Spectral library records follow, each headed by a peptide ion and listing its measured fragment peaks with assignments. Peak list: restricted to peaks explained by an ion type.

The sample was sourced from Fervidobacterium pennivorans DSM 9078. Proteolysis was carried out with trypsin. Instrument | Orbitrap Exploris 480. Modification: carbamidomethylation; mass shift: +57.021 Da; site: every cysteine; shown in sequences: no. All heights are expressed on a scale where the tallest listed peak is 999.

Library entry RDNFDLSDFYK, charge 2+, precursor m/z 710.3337
120.081 762 imm F
129.102 528 y1-H2O
130.086 345 y1-NH3
136.076 816 imm Y
147.113 536 y1
310.176 300 y2
457.243 110 y3
648.272 324 b5
701.821 63 prec-NH3(2+)
761.357 99 b6
772.388 68 y6
946.388 91 b8-NH3
963.415 999 b8
1082.490 63 a9
1110.484 343 b9
1245.552 174 y10-H2O
1273.551 136 b10
How sure: 99%

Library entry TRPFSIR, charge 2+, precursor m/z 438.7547
120.081 173 imm F
158.092 245 y1-NH3
175.119 999 y1
241.130 340 b2-NH3
258.156 144 b2
310.181 115 y5(2+)
375.236 41 y3
429.749 37 prec-H2O(2+)
430.245 50 prec-NH3(2+)
522.301 38 y4
589.309 138 b5
602.332 40 y5-NH3
619.355 627 y5
674.398 99 a6
702.387 56 b6
How sure: 99%

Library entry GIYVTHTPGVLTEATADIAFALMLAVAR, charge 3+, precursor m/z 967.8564
120.081 333 imm F
136.076 394 imm Y
175.119 210 y1
201.124 146 VT internal
231.097 444 TE internal
246.157 153 y2
288.119 134 TAD internal
345.225 241 y3
359.155 144 ATAD internal
416.261 294 y4
529.348 242 y5
534.293 178 b5
611.335 137 b12-H2O(2+)
660.386 439 y6
772.398 301 b7
773.479 448 y7
844.510 548 y8
991.574 999 y9
1025.542 414 b10
1062.613 987 y10
1138.622 280 b11
1175.696 240 y11
1290.723 492 y12
1361.765 256 y13
1368.726 134 b13
1462.799 283 y14
How sure: 99%

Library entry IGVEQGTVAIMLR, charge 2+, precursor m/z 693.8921
171.113 322 b2
175.119 420 y1
270.180 195 b3
315.128 127 EQG internal
419.243 251 y3
509.273 124 b5-H2O
603.363 330 y5
702.435 240 y6
803.479 210 y7
860.502 999 y8
971.533 172 y9-NH3
988.553 797 y9
1100.586 122 y10-NH3
1117.602 529 y10
1273.694 179 y12
How sure: 99%

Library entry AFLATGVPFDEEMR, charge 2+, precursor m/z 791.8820
120.081 210 imm F
157.133 41 LA-CO internal
158.092 30 y1-NH3
175.119 89 y1
185.129 48 LA internal
191.118 203 a2
212.102 29 ATG-H2O internal
219.113 407 b2
230.113 38 ATG internal
306.161 65 y2
329.183 34 ATGV internal
332.197 199 b3
403.230 37 b4
435.202 27 y3
462.200 57 y7(2+)
543.291 63 b6-H2O
564.247 146 y4
826.332 25 y6
923.391 999 y7
1022.465 62 y8
1079.481 284 y9
1180.530 285 y10
1233.561 43 y11-H2O
1251.567 194 y11
1364.648 29 y12
1365.658 45 y12+i
How sure: 99%

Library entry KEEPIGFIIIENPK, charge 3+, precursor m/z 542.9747
120.081 999 imm F
129.102 438 y1-H2O
130.086 72 y1-NH3
147.112 143 y1
185.092 68 b3-H2O(2+)
226.155 65 y2-H2O
240.133 67 b2-H2O
244.165 390 y2
258.145 78 b2
341.182 68 y3-NH3
358.210 175 y3
415.233 78 PIGF internal
469.240 71 y4-H2O
484.239 65 b4
487.252 218 y4
600.335 537 y5
713.420 473 y6
801.410 429 b7
826.505 91 y7
914.496 161 b8
How sure: 99%